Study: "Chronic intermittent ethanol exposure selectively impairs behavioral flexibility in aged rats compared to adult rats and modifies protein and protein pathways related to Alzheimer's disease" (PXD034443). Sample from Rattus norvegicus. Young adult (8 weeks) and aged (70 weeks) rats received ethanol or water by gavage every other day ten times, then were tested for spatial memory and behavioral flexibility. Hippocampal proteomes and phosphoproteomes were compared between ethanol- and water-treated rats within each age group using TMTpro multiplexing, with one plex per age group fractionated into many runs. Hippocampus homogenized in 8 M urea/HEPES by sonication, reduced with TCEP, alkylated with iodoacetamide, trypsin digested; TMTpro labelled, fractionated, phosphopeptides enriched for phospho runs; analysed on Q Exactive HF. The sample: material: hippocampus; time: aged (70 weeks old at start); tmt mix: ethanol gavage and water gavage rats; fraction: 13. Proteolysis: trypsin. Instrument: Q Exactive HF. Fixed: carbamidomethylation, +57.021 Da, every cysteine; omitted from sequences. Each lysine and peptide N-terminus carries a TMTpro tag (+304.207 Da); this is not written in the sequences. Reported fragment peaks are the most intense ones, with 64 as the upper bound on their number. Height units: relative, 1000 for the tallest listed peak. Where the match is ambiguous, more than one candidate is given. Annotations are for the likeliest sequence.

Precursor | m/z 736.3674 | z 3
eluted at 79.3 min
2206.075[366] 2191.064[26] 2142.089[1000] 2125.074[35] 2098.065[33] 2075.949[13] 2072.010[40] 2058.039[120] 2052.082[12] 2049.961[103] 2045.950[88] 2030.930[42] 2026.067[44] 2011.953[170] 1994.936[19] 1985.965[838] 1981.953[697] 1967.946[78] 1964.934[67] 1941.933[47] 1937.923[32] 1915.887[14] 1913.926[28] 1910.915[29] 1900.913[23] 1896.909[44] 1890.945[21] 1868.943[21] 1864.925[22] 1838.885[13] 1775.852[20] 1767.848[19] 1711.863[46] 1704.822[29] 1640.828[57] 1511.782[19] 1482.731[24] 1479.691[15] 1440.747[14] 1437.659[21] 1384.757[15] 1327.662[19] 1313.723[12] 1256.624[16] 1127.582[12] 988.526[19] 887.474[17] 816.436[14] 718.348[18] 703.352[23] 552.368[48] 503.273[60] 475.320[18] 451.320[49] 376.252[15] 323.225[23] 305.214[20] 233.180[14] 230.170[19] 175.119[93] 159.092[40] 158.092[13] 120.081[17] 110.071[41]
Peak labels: -
Interpretation: unknown
Neutral mass: 2206.080 Da